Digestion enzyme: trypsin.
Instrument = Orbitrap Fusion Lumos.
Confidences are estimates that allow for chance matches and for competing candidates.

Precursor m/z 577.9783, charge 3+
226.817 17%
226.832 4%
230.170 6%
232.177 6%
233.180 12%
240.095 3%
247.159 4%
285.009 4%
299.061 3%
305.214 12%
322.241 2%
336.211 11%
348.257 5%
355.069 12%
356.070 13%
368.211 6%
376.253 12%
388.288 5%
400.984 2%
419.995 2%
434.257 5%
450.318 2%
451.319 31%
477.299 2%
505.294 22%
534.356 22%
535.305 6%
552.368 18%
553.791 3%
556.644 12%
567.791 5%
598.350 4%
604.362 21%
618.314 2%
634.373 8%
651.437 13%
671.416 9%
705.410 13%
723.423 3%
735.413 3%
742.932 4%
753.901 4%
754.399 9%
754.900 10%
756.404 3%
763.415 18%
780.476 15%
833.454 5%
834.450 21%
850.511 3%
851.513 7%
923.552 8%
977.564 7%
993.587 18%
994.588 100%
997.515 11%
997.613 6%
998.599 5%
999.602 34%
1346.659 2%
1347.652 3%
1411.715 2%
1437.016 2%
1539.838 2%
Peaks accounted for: y1 +K[TMTpro] = 451.319 | y2 +M[Oxidation] = 598.350 | y3 +H = 735.413 | y3 2+ = 368.211 | b1 +[TMTpro]-E = 434.257 | b2 +T = 535.305 | b3 +V = 634.373 | b4 +E = 763.415 | b5 +A = 834.450 | b6 +Y = 997.515 | b7 2+ +H = 567.791 | y2-CH4SO = 534.356 | y3-CH4SO = 671.416 | y3-CH4SO 2+ = 336.211 | prec-CH4SO 3+ = 556.644 | whole tag = 305.214
Hits:
#1 [TMTpro]-ETVEAYHM[Oxidation]K[TMTpro] | 0.99
Theoretical neutral mass: 1730.9159 Da; Explained intensity: 28%; Backbone bonds with an ion: 8 of 8; Precursor neutral mass: 1730.913 Da